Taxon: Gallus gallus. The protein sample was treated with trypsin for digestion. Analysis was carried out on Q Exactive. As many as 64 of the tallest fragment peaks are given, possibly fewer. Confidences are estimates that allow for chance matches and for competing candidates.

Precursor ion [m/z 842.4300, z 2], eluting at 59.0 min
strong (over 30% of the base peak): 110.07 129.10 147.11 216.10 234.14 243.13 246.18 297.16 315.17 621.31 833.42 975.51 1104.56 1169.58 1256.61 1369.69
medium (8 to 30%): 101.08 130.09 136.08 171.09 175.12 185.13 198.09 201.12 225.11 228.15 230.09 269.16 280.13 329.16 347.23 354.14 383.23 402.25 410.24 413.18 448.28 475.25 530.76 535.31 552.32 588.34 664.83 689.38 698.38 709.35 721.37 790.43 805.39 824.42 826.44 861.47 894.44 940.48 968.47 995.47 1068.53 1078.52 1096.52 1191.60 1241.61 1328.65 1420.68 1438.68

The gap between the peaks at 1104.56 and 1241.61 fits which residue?
The spacing of 137.05 matches histidine (H), whose residue mass is 137.06.

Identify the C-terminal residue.
Lysine, symbol K.

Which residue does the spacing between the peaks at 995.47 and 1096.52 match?
The residue mass of threonine (T) is 101.05, which matches the gap of 101.05.

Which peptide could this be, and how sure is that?
ELLSHENATTLNDVK
Confidence in the match: very high

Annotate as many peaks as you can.
833.42 [prec-H2O++]; 147.11 [y1]; 246.18 [y2]; 621.31 [y11++]; 975.51 [y9]; 1104.56 [y10]; 110.07 [immonium H]; 664.83 [y12++]; 1241.61 [y11]; 1438.68 [b13]; 1328.65 [y12]; 1068.53 [a10]; 130.09 [y1-NH3]; 894.44 [b8]; 201.12 [int LS]; 709.35 [b6]; 475.25 [y4]; 689.38 [y6]; 721.37 [y13++]; 354.14 [int SHE]; 790.43 [y7]; 1078.52 [b10-H2O]; 995.47 [b9]; 1420.68 [b13-H2O]; 1191.60 [b11-H2O]; 861.47 [y8]; 588.34 [y5]; 805.39 [b7-H2O]; 1096.52 [b10]

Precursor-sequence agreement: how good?
By calculation the m/z is 842.4310, which means an error of -1.2 ppm.

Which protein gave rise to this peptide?
Calcium uniporter protein (MCU, A0A8V0ZQG9), residues 168 to 182.

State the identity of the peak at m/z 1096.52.
The peak at m/z 1096.52 comes from b10, that is, the first 10 residues (ELLSHENATT), charge 1+.